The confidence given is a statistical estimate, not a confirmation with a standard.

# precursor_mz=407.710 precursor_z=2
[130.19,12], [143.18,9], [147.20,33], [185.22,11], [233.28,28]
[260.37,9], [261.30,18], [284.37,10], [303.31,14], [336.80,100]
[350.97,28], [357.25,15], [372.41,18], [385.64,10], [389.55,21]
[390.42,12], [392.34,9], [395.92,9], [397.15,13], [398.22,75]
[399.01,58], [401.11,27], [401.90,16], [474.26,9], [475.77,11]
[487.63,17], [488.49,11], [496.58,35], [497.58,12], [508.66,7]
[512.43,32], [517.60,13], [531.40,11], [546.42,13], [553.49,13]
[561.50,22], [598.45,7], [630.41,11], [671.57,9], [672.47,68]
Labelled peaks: 185.22 = y1 +R(+10.01) | 284.37 = y2 +V | 512.43 = y4 +DL | 672.47 = y5 +C(+57.02) | 336.80 = y5++ | 372.41 = y6++ +A | 143.18 = b2 +AA | 303.31 = b3 +C(+57.02) | 531.40 = b5 +DL | 630.41 = b6 +V | 398.22 = parent-H2O++
Leading candidate: AAC(+57.02)DLVR(+10.01)
Estimated probability: 99%
Modifications: carbamidomethylation on C3 and a heavy SILAC label on R7 | Theoretical neutral mass: 813.4042 Da | Bond coverage: 5 of 6 | Protein's organism: Homo sapiens | Precursor neutral mass: 813.405 Da

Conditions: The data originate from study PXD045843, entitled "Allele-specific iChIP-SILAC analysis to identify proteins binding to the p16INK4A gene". Sample: Homo sapiens. Sample conditions: strain: HCT116; material: cells; treatment: anti-FLAG immunoprecipitation (iChIP of p16INK4A locus). Proteolytic enzyme: trypsin. Precursors were fragmented using CID; instrument: LTQ Orbitrap Velos. Fragment m/z values are accurate only to about 0.5.